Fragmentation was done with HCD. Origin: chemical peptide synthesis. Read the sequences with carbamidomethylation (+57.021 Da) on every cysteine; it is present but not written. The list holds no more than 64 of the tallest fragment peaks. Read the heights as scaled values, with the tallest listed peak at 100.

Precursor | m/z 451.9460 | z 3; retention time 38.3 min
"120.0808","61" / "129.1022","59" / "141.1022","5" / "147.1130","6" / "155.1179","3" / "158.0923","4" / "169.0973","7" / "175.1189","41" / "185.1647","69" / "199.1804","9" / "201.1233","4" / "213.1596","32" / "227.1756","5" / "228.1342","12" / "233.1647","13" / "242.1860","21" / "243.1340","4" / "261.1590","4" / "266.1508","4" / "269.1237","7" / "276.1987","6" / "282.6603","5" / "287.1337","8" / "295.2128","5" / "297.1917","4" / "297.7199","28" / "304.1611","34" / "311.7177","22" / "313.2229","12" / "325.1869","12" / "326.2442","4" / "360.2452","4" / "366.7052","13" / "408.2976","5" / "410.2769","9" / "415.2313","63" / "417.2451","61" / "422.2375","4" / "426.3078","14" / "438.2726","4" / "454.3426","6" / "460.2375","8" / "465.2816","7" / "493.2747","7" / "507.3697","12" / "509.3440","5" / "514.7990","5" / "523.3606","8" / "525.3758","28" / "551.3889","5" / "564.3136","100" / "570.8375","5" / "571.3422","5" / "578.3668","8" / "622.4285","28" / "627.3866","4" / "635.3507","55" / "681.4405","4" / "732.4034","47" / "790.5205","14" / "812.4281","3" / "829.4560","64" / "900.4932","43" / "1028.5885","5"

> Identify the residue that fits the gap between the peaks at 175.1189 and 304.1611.
Here the gap is 129.0422, a match for glutamate (E) with its residue mass of 129.0426.

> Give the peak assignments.
y1 +R 175.12, y2 +E 304.16, y3 +I 417.25, y4 +F 564.31, y4++ 282.66, y5 +A 635.35, y6 +P 732.40, y6++ 366.71, y7 +P 829.46, y7++ 415.23, y8 +A 900.49, y9 +K 1028.59, y9++ 514.80, y10++ +L 571.34, b2 +VL 213.16, b3 +L 326.24, b4 +K 454.34, b5 +A 525.38, b6 +P 622.43, b6++ 311.72, b7++ +P 360.25, b8 +A 790.52, y1-NH3 158.09, y2-NH3 287.13, y7-NH3 812.43, b5-H2O 507.37, a2 185.16, internal AP-CO 141.10, internal AP 169.10, internal LL-CO 199.18, internal LL 227.18, internal FI-CO 233.16, internal LK 242.19, internal IE 243.13, internal FI 261.16, internal APP 266.15, internal KAP 297.19, internal LKA 313.22, internal LKAP 410.28, internal LLKA 426.31, imm F 120.08

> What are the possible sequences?
VLLKAPPAFIER, 0.99